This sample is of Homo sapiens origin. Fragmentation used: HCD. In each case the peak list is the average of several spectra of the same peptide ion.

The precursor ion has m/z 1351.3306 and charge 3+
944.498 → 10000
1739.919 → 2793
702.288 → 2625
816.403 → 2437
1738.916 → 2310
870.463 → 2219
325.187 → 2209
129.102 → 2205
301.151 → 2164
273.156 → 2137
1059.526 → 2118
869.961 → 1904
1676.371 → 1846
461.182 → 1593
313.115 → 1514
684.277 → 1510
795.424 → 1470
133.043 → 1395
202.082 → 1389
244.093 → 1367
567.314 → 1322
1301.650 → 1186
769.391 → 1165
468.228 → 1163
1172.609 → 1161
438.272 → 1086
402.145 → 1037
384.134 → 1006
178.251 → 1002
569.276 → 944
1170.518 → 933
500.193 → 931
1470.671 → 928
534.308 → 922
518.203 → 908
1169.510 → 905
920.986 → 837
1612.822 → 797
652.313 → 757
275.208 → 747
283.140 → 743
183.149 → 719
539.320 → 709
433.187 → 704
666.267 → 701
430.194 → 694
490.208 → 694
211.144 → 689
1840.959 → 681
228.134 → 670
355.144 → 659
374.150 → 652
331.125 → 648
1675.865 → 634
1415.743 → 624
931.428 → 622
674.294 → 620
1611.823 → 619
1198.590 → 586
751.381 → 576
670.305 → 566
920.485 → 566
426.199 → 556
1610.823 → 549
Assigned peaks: {"y_8+": 944.498, "y_9+ +D": 1059.526, "y_10+ +I": 1172.609, "y_11+ +E": 1301.650, "y_15+": 1738.916, "y_15++": 869.961, "y_16++ +T": 920.485, "y_21++": 1198.590, "y_30++": 1675.865, "b_3+ +SGG": 202.082, "b_4+ +V": 301.151, "b_5+ +C[+57.0215]": 461.182, "b_6+ +G": 518.203, "b_8+ +PS": 702.288, "b_12+": 1169.510, "b_15+ +TTV": 1470.671, "b_4-H2O+": 283.140, "b_6-H2O+": 500.193, "b_8-H2O+": 684.277, "a_4+": 273.156, "a_5+": 433.187, "a_6+": 490.208, "a_8+": 674.294, "int PL-CO": 183.149, "int PL": 211.144, "int LN": 228.134, "int NE": 244.093, "int NES-H2O": 313.115, "int PLN": 325.187, "int NES": 331.125, "int PPC[+57.0215]": 355.144, "int GGVC[+57.0215]": 374.150, "int C[+57.0215]GPS": 402.145, "int SVNE": 430.194, "int PLNL": 438.272, "int PPC[+57.0215]I": 468.228, "int PLNLE": 567.314, "int PPC[+57.0215]IT": 569.276, "int PSPPC[+57.0215]I": 652.313, "int PNAQC[+57.0215]V": 670.305, "Imm-C(cam)": 133.043, "y_15++ isotope": 870.463, "y_16++ isotope": 920.986, "b_12+ isotope": 1170.518, "y_30++ isotope": 1676.371, "y_15+ isotope": 1739.919}
Top hit: SGGVC[+57.0215]GPSPPC[+57.0215]ITTVSVNESLLTPLNLEIDPNAQC[+57.0215]VKQ
Probability: 0.90
Modified residues: carbamidomethylation on C5, carbamidomethylation on C11 and carbamidomethylation on C35 | Theoretical neutral mass: 4050.9701 Da